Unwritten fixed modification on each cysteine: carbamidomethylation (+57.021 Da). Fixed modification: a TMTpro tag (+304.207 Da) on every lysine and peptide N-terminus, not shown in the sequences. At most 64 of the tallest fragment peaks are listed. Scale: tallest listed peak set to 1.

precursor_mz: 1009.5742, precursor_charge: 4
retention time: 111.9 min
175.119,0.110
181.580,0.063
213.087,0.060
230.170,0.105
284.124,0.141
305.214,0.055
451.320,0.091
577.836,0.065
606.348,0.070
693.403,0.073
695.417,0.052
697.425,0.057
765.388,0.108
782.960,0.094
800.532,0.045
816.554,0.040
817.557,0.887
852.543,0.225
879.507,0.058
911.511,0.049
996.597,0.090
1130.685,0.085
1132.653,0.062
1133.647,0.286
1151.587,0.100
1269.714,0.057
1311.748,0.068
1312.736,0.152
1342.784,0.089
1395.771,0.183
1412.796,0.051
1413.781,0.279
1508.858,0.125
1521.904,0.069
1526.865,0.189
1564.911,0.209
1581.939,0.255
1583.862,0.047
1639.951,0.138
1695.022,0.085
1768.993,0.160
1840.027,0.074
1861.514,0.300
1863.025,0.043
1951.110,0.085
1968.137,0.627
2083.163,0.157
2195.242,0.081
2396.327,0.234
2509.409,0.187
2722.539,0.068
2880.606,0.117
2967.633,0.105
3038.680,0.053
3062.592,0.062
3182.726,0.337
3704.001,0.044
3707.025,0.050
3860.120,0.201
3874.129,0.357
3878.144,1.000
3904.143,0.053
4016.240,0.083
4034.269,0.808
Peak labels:
y1 +R: 175.12
y4 +KPL: 817.56
y7 +PTD: 1130.69
y11: 1581.94
y12 +L: 1695.02
y14 +CI: 1968.14
y15 +D: 2083.16
y18 +EAL: 2396.33
y19 +L: 2509.41
y20++ +L: 1311.75
y22++ +TT: 1412.80
b2 +KD: 852.54
b4 +GS: 996.60
b6++ +AS: 577.84
b7++ +G: 606.35
b8 +T: 1312.74
b9 +T: 1413.78
b10 +L: 1526.87
b11 +L: 1639.95
b12 +E: 1768.99
b13 +A: 1840.03
y4-NH3: 800.53
y11-NH3: 1564.91
y11-NH3++: 782.96
y14-NH3: 1951.11
y27-NH3++: 1583.86
b9-H2O: 1395.77
b10-H2O: 1508.86
b13-H2O++: 911.51
whole tag: 305.21
Interpretation: KDGSASGTTLLEALDCILPPTRPTDKPLR
Confidence: 0.98
Other contenders: n/a
Molecular formula: C158[13C]21H303N41[15N]6O54S | Precursor error: +0.5 ppm | Explained intensity: 49% | From protein: Elongation factor 1-alpha 1 (Eef1a1, P10126) | Residues: 219-247 | Protein's organism: Mus musculus | Precursor neutral mass: 4034.268 Da | Order not fixed by the main ion series: K1-D2, G3-S4, A5-S6, C16-I17, P19-R22, P23-D25, K26-L28

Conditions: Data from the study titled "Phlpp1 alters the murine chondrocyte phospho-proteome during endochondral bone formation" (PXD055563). The sample is from Mus musculus. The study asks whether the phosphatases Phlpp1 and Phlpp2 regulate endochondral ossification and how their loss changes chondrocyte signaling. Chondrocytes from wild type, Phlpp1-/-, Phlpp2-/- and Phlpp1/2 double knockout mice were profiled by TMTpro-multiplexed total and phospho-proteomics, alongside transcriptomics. Digestion of the proteins employed trypsin. Instrument: Orbitrap Fusion Lumos.